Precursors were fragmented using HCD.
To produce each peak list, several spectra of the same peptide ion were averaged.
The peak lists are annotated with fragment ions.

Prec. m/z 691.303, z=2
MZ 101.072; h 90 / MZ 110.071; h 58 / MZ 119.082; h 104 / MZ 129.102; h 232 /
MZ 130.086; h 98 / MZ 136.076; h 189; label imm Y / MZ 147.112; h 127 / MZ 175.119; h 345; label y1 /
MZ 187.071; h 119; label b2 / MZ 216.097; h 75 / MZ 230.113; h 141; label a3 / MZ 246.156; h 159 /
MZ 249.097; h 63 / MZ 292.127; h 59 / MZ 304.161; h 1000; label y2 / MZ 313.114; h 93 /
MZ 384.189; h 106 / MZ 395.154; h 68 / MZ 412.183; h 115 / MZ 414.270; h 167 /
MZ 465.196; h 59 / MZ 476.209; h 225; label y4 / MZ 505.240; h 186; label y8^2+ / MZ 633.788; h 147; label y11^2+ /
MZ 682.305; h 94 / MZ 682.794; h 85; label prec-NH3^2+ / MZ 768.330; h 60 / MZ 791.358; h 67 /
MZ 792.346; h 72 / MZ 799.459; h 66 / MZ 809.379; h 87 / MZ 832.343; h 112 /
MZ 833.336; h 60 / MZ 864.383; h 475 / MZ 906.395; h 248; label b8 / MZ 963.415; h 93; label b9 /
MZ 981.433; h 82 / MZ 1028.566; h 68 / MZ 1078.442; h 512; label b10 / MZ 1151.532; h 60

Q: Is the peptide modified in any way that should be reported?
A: Yes, the peptide carries deamidation on N10.

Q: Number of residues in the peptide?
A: Its length is 12 residues.

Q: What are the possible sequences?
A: DAADYVRDGN(deam)ER
Assignment confidence: 99%

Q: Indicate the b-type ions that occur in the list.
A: b2, b8, b9 and b10.

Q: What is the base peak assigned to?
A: m/z 304.161 is due to y2, that is, the last 2 residues (ER), charge 1+.

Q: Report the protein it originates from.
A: Dihydroorotase (pyrC, P05020), residues 183 to 194.

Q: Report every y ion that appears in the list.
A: y1, y2, y4, y8 and y11.